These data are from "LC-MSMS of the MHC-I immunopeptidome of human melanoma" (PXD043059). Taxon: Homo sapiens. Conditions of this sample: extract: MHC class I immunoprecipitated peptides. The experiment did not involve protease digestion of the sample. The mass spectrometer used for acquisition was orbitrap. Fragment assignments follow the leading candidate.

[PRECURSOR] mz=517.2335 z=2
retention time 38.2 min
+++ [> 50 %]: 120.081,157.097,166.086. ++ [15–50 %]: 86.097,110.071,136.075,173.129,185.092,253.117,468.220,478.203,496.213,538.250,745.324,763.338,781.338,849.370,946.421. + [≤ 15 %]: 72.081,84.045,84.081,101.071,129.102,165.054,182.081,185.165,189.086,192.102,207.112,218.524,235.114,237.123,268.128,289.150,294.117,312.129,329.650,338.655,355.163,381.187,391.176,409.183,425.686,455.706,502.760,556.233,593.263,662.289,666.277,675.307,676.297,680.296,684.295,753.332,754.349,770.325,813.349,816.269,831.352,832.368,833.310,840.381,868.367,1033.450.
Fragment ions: y1 +F at 166.09 | y2 +S at 253.12 | y5 +PST at 538.25 | y6 +H at 675.31 | y8 +SS at 849.37 | y9 +P at 946.42 | b2 +SP at 185.09 | b5 +SSH at 496.21 | b6 +P at 593.26 | b7 +S at 680.30 | b8 +T at 781.34 | b8^2 at 391.18 | b9 +S at 868.37 | y8-18 at 831.35 | b5-18 at 478.20 | b7-18 at 662.29 | b8-18 at 763.34 | b9-18^2 at 425.69 | a2 at 157.10 | a5 at 468.22 | a9 at 840.38 | precursor at 1033.45 | ST internal at 189.09 | SSH-18 internal at 294.12 | SSH internal at 312.13 | PSSH internal at 409.18 | imm. H at 110.07 | imm. F at 120.08
Possible identities:
1) SPSSHPSTSF: very high
Calculated mass: 1032.4512 Da
Error: +1.2 ppm
Matched intensity: 67%
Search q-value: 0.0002
Observed mass: 1032.452 Da
Stretches of unproven order: none